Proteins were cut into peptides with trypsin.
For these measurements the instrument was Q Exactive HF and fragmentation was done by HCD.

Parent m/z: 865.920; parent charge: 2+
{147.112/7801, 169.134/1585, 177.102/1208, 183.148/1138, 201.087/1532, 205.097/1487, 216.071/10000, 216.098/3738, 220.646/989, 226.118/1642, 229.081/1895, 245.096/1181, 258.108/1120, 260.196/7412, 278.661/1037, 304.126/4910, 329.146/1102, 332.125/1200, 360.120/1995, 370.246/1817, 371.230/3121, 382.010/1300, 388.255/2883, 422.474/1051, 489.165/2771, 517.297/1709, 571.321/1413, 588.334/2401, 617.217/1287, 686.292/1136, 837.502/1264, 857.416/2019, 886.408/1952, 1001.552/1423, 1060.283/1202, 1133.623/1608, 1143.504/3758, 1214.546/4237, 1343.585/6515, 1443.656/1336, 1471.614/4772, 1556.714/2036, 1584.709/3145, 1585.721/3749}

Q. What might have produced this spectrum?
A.
#1 (+42.01)-GEMEQLRQEAEQLK (prob. 0.99)

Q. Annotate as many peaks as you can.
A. 147.112 (y1), 201.087 (a2), 229.081 (b2), 258.108 (internal-EQ), 260.196 (y2), 329.146 (internal-QEA), 332.125 (a3), 360.120 (b3), 370.246 (y3-H2O), 371.230 (y3-NH3), 388.255 (y3), 489.165 (b4), 517.297 (y4), 588.334 (y5), 617.217 (b5), 886.408 (b7), 1143.504 (b9), 1214.546 (b10), 1343.585 (b11)

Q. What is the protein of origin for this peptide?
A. G protein subunit beta 3 (GNB3, A0AAA9ST18), residues 29 to 42.

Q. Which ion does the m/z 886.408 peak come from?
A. Ion: b7. m/z: 886.408. Corresponds to the first 7 residues (GEMEQLR), charge 1+.

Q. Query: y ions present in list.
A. y1, y2, y3, y4 and y5.